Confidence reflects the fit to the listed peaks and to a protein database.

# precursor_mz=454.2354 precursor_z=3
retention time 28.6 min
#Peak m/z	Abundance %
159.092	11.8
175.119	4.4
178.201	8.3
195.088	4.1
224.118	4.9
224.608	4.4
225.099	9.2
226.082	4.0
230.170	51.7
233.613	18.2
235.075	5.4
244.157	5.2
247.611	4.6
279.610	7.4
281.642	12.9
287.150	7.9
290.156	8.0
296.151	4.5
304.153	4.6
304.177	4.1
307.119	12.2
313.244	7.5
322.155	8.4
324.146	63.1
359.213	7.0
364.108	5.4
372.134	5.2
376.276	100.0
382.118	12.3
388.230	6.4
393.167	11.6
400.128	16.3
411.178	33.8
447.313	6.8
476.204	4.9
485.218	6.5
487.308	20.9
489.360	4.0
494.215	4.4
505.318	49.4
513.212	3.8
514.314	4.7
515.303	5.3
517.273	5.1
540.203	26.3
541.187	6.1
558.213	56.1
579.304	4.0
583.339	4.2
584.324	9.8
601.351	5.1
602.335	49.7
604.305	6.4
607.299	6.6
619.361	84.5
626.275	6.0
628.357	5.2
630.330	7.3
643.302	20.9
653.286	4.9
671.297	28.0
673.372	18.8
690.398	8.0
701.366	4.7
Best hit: WHSM(+15.99)LANEK(+229.16)
Estimated confidence: near certain, 98%
Modifications: oxidation on M4 and a TMT 6/10/11-plex tag on K9
Error: +2.6 ppm
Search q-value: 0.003
Species: Mus musculus
Marked peaks: 376.28 [y1]; 619.36 [y3]; 324.15 [b2]; 558.21 [b4]; 230.17 [intact tag]; 602.34 [y3-17]; 505.32 [y2]; 411.18 [b3]; 671.30 [b5]; 540.20 [b4-18]; 487.31 [y2-18]; 643.30 [a5]; 673.37 [y4-17]; 159.09 [imm(W)]; 393.17 [b3-18]; 225.10 [internal HS]; 690.40 [y4]; 279.61 [b4^2]; 607.30 [b5-64]; 485.22 [internal HSM(+15.99)L]; 235.08 [internal SM(+15.99)]; 372.13 [internal HSM(+15.99)]; 244.16 [y2-18^2]; 601.35 [y3-18]; 653.29 [b5-18]; 296.15 [a2]; 494.22 [b4-64]

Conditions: The sample originates from Mus musculus. Experimental condition: run type: fraction series; material: liver; genotype: Hlcs floxed; time: 24 h fasted; tmt mix: eGFP-injected control and iCre-injected Hlcs liver knockout; fraction: 18. The peptides result from digestion with trypsin. Fragment spectra were generated by HCD and measured on Orbitrap Fusion Lumos.